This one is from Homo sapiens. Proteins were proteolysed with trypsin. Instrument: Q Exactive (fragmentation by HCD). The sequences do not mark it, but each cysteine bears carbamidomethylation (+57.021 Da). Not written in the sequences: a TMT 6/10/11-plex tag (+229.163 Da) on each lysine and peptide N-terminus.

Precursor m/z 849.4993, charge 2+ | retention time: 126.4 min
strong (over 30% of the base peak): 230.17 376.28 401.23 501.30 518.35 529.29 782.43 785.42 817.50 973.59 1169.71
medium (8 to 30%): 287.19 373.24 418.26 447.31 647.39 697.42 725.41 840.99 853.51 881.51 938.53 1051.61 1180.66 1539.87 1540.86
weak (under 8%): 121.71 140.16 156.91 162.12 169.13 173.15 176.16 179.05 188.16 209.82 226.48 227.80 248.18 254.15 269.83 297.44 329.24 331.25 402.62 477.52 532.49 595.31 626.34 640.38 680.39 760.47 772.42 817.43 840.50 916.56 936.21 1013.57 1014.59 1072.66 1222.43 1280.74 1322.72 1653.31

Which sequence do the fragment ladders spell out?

Since the precursor at m/z 849.4993 has charge 2+, its neutral mass is 1696.984 Da.

y-ion ladder, read starting at the C-terminus, from H2O plus a proton (19.018):
y1 376.28: +357.26 = K(+229.16)
y2 447.31: +71.03 = A
y3 518.35: +71.04 = A
y4 647.39: +129.04 = E
y5 760.47: +113.08 = L/I
y6 817.50: +57.03 = G
y7 916.56: +99.06 = V
y8 973.59: +57.03 = G
y9 1072.66: +99.07 = V
y10 1169.71: +97.05 = P
Step from the final y ion to the whole peptide (MH+): 528.28 = an unassigned stretch

b series, read from the N-terminus, beginning at a proton (1.007):
b1 287.19: +286.18 = G with the terminal +229.16
b2 401.23: +114.04 = N
b3 529.29: +128.06 = Q
b4 626.34: +97.05 = P
b5 725.41: +99.07 = V
b6 782.43: +57.02 = G
b7 881.51: +99.08 = V
b8 938.53: +57.02 = G
b9 1051.61: +113.08 = L/I
b10 1180.66: +129.05 = E
b12 1322.72: +142.06 = a mass that would fit A + A
What is left from the last b ion to MH+ less water: 357.26 = K(+229.16)

The matching peptide is GNQPVGVGLEAAK; 1696.988 Da is its calculated mass. Telling L from I takes more than these masses.

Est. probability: 0.99
Peak labels: 230.17 is cleaved tag; 254.15 is internal PVG; 287.19 is b1; 373.24 is a2; 376.28 is y1; 401.23 is b2; 447.31 is y2; 501.30 is a3; 518.35 is y3; 529.29 is b3; 626.34 is b4; 640.38 is y11-H2O^2; 647.39 is y4; 697.42 is a5; 725.41 is b5; 760.47 is y5; 782.43 is b6; 817.50 is y6; 840.50 is precursor-H2O^2; 840.99 is precursor-NH3^2; 853.51 is a7; 881.51 is b7; 916.56 is y7; 938.53 is b8; 973.59 is y8; 1051.61 is b9; 1072.66 is y9; 1169.71 is y10; 1180.66 is b10; 1280.74 is y11-NH3; 1322.72 is b12